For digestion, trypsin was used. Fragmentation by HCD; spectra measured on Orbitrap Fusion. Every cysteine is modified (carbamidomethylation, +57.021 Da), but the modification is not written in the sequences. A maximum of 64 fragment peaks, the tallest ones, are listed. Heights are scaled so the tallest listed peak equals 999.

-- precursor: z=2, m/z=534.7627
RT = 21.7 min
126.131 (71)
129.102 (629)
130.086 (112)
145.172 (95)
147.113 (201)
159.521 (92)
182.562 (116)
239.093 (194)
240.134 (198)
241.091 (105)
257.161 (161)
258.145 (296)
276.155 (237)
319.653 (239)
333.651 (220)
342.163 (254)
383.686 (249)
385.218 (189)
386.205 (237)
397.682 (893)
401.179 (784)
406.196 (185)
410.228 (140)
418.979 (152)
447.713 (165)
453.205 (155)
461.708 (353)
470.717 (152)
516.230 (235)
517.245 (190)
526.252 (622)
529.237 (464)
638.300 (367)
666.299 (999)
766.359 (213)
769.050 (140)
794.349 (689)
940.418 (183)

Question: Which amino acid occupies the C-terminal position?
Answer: Lysine, written K.

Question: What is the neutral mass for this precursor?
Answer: It is 1067.511 Da, since (m/z − 1.00728) × 2 gives that value.

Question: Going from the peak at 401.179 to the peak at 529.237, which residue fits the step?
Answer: With a residue mass of 128.059, glutamine (Q) matches the gap of 128.058.

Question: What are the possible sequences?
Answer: REDQHQQK
Reliability: fairly high, 95%

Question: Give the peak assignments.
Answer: 666.299 (b5+), 397.682 (b6++), 401.179 (b3+), 794.349 (b6+), 129.102 (y1-H2O+), 526.252 (prec-NH3++), 529.237 (b4+), 638.300 (a5+), 461.708 (b7++), 258.145 (y2-NH3+), 386.205 (y3-NH3+), 333.651 (b5++), 766.359 (y6-NH3+), 147.113 (y1+), 385.218 (y3-H2O+), 447.713 (y7-H2O++), 257.161 (y2-H2O+), 453.205 (b7-NH3++), 130.086 (y1-NH3+)

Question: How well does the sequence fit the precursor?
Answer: Theory gives m/z 534.7627; the error is then 0.0 ppm.

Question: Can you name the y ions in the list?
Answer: y1.